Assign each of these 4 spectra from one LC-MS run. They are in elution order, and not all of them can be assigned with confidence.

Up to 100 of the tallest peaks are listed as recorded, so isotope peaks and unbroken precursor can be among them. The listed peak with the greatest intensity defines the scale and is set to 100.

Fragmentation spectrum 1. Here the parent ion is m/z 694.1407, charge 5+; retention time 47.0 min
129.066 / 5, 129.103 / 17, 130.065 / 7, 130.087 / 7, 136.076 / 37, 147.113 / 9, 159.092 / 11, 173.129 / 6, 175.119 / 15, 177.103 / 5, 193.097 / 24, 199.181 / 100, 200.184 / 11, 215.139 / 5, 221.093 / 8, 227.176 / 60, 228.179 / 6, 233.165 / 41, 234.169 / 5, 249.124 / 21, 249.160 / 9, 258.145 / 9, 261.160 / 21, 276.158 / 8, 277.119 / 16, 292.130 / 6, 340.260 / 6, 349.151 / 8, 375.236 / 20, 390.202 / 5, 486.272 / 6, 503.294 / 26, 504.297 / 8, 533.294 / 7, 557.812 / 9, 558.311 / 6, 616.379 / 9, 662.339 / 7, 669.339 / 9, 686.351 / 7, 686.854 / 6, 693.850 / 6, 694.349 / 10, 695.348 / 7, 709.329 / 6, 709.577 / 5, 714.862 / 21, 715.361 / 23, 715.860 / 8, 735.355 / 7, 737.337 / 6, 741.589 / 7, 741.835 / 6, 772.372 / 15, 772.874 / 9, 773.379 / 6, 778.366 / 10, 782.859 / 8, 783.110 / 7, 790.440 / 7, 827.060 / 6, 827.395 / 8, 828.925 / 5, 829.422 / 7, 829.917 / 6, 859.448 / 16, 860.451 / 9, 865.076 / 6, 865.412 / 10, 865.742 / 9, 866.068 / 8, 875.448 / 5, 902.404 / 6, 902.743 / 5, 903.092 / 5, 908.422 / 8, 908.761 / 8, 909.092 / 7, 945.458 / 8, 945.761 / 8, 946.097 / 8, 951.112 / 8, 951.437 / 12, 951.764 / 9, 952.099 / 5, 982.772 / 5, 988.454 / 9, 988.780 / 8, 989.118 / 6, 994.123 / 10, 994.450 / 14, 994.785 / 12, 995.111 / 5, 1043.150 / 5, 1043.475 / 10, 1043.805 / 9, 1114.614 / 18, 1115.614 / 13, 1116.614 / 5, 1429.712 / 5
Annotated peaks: 147.113 y1 +K, 276.158 y2 +E, 533.294 y5 +TGV, 662.339 y6 +E, 790.440 y7 +K, 1114.614 y10 +PNL, 557.812 y10 2+, 686.351 y12 2+ +PC[Carbamidomethyl], 714.862 y13 2+ +G, 772.372 y14 2+ +N[Deamidated], 828.925 y15 2+ +L, 735.355 y20 3+, 827.060 y22 3+ +FQ, 865.412 y23 3+ +N[Deamidated], 908.422 y24 3+ +E, 951.112 y25 3+ +Q, 994.123 y26 3+ +E, 1043.150 y27 3+ +F, 227.176 b2 +II, 340.260 b3 +I, 616.379 b5 +FE, 129.103 y1-H2O, 130.087 y1-NH3, 258.145 y2-H2O, 199.181 a2, 390.202 internal-IFE, 200.184 a2 isotope, 228.179 b2 isotope, 558.311 y10 2+ isotope, 686.854 y12 2+ isotope, 715.361 y13 2+ isotope, 715.860 y13 2+ 2nd isotope, 772.874 y14 2+ isotope, 773.379 y14 2+ 2nd isotope, 827.395 y22 3+ isotope, 829.422 y15 2+ isotope, 829.917 y15 2+ 2nd isotope, 865.742 y23 3+ isotope, 908.761 y24 3+ isotope, 909.092 y24 3+ 2nd isotope, 994.450 y26 3+ isotope, 994.785 y26 3+ 2nd isotope, 995.111 y26 3+ 3rd isotope, 1115.614 y10 isotope, 1116.614 y10 2nd isotope
Hits:
1. IIIFEQEN[Deamidated]FQGHSHELN[Deamidated]GPC[Carbamidomethyl]PNLKETGVEK	unlikely
2. IIIFEQ[Deamidated]ENFQGHSHELN[Deamidated]GPC[Carbamidomethyl]PNLKETGVEK	unlikely
3. IIIFEQENFQ[Deamidated]GHSHELN[Deamidated]GPC[Carbamidomethyl]PNLKETGVEK	unlikely
4. IIIFEQENFQGHSHELN[Deamidated]GPC[Carbamidomethyl]PNLKETGVEK picked at isotope +1	unlikely

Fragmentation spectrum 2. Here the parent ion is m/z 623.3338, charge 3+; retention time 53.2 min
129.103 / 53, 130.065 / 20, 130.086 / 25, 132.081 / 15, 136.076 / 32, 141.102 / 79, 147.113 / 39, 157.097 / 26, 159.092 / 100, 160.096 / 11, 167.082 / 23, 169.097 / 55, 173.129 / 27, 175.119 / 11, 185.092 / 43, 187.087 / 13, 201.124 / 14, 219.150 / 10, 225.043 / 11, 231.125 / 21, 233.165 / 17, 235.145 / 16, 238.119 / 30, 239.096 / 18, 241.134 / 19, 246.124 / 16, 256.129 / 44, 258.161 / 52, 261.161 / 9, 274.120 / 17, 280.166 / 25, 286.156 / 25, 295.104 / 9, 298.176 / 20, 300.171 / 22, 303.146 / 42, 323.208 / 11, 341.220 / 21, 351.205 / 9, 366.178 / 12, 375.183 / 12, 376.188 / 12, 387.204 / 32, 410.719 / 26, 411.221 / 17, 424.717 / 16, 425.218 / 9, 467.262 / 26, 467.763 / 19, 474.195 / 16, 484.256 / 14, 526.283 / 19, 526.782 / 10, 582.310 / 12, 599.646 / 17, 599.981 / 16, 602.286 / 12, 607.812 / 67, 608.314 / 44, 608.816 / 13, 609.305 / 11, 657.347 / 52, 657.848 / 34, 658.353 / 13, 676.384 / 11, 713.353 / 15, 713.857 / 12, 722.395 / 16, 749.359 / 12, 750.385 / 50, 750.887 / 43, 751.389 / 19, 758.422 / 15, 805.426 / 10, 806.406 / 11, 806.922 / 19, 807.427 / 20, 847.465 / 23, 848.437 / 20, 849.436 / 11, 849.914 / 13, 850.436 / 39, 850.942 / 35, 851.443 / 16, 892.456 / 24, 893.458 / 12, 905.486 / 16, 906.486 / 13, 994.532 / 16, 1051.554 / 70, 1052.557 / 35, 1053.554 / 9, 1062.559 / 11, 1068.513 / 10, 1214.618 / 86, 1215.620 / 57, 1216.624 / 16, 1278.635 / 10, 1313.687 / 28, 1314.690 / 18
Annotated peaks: 147.113 y1 +K, 323.208 y6 2+, 847.465 y8 +SD, 994.532 y9 +F, 1051.554 y10 +G, 526.283 y10 2+, 1214.618 y11 +Y, 607.812 y11 2+, 1313.687 y12 +V, 657.347 y12 2+, 750.385 y13 2+ +W, 806.922 y14 2+ +L, 599.646 y16 3+ +PS, 169.097 b2 +AP, 256.129 b3 +S, 129.103 y1-H2O, 130.086 y1-NH3, 238.119 b3-H2O, 351.205 b4-H2O, 141.102 a2, 157.097 internal-VG, 167.082 internal-PS-H2O, 173.129 internal-SL-CO, 185.092 internal-PS, 201.124 internal-SL, 258.161 internal-WV-CO, 280.166 internal-PSL-H2O, 286.156 internal-WV, 298.176 internal-PSL, 300.171 internal-LW, 387.204 internal-SLW, 484.256 internal-PSLW, 136.076 immonium Y, 159.092 immonium W, 160.096 immonium W isotope, 526.782 y10 2+ isotope, 599.981 y16 3+ isotope, 608.314 y11 2+ isotope, 608.816 y11 2+ 2nd isotope, 657.848 y12 2+ isotope, 658.353 y12 2+ 2nd isotope, 750.887 y13 2+ isotope, 751.389 y13 2+ 2nd isotope, 807.427 y14 2+ isotope, 1052.557 y10 isotope, 1053.554 y10 2nd isotope, 1215.620 y11 isotope, 1216.624 y11 2nd isotope, 1314.690 y12 isotope
Hits:
1. APSLWVYGFSDRVGSVK	confident
Modified residues: none

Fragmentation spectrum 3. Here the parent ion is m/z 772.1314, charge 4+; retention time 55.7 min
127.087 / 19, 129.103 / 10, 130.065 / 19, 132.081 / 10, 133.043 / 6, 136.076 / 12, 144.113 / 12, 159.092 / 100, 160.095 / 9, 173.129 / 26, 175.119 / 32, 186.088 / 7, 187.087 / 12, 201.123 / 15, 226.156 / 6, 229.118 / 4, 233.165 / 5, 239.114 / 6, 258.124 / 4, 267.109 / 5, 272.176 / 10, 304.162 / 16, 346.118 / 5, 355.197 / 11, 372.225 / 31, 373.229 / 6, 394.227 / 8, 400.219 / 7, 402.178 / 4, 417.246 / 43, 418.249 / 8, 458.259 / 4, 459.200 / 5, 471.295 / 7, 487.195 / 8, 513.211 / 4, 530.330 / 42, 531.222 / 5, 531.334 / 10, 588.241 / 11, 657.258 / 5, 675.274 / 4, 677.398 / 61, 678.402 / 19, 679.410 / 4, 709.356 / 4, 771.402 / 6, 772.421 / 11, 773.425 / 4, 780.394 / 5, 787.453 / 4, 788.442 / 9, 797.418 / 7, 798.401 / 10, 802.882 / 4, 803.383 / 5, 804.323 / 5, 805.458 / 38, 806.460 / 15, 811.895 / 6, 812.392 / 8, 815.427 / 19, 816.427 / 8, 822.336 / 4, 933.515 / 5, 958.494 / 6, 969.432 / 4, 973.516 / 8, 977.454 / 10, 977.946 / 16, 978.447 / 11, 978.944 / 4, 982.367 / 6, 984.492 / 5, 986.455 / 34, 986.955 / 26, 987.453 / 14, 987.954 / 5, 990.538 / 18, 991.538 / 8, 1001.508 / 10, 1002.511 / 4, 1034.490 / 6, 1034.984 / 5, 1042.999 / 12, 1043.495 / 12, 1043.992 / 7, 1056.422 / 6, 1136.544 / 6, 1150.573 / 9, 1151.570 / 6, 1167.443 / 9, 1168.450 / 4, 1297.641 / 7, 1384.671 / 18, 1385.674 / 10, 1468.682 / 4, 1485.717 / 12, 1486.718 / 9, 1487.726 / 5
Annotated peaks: 175.119 y1 +R, 304.162 y2 +E, 417.246 y3 +L, 530.330 y4 +I, 677.398 y5 +F, 805.458 y6 +Q, 933.515 y7 +Q, 990.538 y8 +G, 1150.573 y9 +C[Carbamidomethyl], 1297.641 y10 +F, 1384.671 y11 +S, 1485.717 y12 +T, 811.895 y13 2+ +H, 986.455 y16 2+ +GYE, 1042.999 y17 2+ +I, 201.123 b2 +SL, 372.225 b3 +K[Carbamyl], 471.295 b4 +V, 815.427 b8, 1001.508 b9 +W, 400.219 y3-NH3, 787.453 y6-H2O, 394.227 y6-H2O 2+, 458.259 y7-H2O 2+, 973.516 y8-NH3, 1468.682 y12-NH3, 802.882 y13-H2O 2+, 803.383 y13-NH3 2+, 977.454 y16-H2O 2+, 977.946 y16-NH3 2+, 1034.490 y17-NH3 2+, 355.197 b3-NH3, 797.418 b8-H2O, 798.401 b8-NH3, 173.129 a2, 186.088 internal-GQ, 229.118 internal-VE, 239.114 internal-HT, 258.124 internal-AW, 267.109 internal-EH, 346.118 internal-C[Carbamidomethyl]GQ, 402.178 internal-SGAW, 487.195 internal-GYEH, 531.222 internal-YEHT, 133.043 immonium C(cam), 136.076 immonium Y, 159.092 immonium W, 160.095 immonium W isotope, 373.229 b3 isotope, 418.249 y3 isotope, 531.334 y4 isotope, 678.402 y5 isotope, 679.410 y5 2nd isotope, 806.460 y6 isotope, 812.392 y13 2+ isotope, 816.427 b8 isotope, 978.447 y16-NH3 2+ isotope, 978.944 y16-NH3 2+ 2nd isotope, 986.955 y16 2+ isotope, 987.453 y16 2+ 2nd isotope, 987.954 y16 2+ 3rd isotope, 991.538 y8 isotope, 1002.511 b9 isotope, 1034.984 y17-NH3 2+ isotope, 1043.495 y17 2+ isotope, 1043.992 y17 2+ 2nd isotope, 1151.570 y9 isotope, 1385.674 y11 isotope, 1486.718 y12 isotope, 1487.726 y12 2nd isotope
Hits:
1. SLK[Carbamyl]VESGAWIGYEHTSFC[Carbamidomethyl]GQQFILER	probable
Modified residues: carbamylation on K3 and carbamidomethylation on C18

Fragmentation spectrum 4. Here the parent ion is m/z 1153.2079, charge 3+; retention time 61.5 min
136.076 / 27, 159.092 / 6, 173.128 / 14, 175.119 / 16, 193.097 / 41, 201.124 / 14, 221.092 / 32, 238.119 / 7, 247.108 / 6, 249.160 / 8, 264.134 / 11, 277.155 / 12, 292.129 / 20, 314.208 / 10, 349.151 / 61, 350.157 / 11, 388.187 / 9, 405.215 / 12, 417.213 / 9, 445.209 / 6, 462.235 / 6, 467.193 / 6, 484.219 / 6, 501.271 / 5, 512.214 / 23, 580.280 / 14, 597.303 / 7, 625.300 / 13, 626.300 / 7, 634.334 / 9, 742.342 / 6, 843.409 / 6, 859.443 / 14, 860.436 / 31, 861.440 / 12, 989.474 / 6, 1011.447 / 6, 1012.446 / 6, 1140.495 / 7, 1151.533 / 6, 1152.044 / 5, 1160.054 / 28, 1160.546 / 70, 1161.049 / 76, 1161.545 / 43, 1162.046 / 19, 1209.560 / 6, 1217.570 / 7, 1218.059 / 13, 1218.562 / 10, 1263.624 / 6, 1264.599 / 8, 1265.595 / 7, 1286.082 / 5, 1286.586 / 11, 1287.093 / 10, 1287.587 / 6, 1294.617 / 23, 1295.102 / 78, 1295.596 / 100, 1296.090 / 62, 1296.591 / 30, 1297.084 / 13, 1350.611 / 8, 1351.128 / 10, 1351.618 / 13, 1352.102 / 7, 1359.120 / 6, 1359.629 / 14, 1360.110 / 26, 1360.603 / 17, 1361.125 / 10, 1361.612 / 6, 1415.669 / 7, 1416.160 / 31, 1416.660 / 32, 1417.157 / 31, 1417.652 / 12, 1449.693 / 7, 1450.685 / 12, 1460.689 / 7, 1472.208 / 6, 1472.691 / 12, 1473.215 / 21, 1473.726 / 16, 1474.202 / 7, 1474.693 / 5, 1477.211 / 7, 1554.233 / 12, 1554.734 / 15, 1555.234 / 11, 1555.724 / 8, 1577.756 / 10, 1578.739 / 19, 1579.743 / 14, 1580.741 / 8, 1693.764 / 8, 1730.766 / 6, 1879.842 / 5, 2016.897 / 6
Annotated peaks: 175.119 y1 +R, 634.334 y5, 859.443 y7 +PQ, 1577.756 y13, 221.092 b2 +GY, 349.151 b3 +Q, 512.214 b4 +Y, 625.300 b5 +L, 1352.102 y22-NH3 2+, 193.097 a2, 484.219 a4, 597.303 a5, 405.215 internal-QYL, 136.076 immonium Y, 159.092 immonium W, 350.157 b3 isotope, 626.300 b5 isotope
Hits:
1. GYQYLLEPGDFRHW[Trp->Kynurenin]NEWGAFQPQMQSLR	possible
2. GYQYLLEPGDFRHWNEW[Trp->Kynurenin]GAFQPQMQSLR	unlikely
The doubt is over which residue is modified.

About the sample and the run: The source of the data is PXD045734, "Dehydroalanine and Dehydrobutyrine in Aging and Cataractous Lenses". Sampled organism(s): Homo sapiens. Lens regions homogenized and split into water-soluble, urea-soluble and urea-insoluble fractions; reduced, alkylated, trypsin-digested, STAGE-tip cleaned; nanoLC C18 90-min gradient, Q Exactive Plus, data-dependent HCD MS/MS. Sample details: material: lens fiber cells; extract: urea-soluble fraction; lens region: inner nucleus. The protease here was trypsin. The data were collected using HCD fragmentation.